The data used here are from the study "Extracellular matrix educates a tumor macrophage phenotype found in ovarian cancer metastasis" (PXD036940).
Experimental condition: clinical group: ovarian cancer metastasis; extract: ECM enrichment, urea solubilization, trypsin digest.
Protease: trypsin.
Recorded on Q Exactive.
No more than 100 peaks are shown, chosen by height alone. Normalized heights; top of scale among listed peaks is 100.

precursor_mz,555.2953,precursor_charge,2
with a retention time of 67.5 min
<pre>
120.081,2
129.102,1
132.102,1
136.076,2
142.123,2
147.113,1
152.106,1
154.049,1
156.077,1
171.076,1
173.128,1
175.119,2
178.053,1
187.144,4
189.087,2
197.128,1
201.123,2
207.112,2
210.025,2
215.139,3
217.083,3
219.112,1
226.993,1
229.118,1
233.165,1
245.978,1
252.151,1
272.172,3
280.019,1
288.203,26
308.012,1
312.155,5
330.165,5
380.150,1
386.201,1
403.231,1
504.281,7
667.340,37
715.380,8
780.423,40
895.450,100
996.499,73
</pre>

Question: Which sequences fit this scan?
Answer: ITDLYTDLR, 99%

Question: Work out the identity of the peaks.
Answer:
ion	m/z
immonium Y	136.076
y1	175.119
a2	187.144
int TD-CO	189.087
b2-H2O	197.128
int DL-CO	201.123
b2	215.139
int TD	217.083
int DL	229.118
y2	288.203
b3-H2O	312.155
b3	330.165
y3-NH3	386.201
y3	403.231
y4	504.281
y5	667.340
y6	780.423
y7	895.450
y8	996.499

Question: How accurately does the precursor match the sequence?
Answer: The m/z should be 555.2955 in theory, so the error is -0.4 ppm.

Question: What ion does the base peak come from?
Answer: The peak at m/z 895.450 is assigned to y7, which represents the last 7 residues (DLYTDLR), charge 1+.

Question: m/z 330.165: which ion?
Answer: At m/z 330.165: b3, corresponding to the first 3 residues (ITD), charge 1+.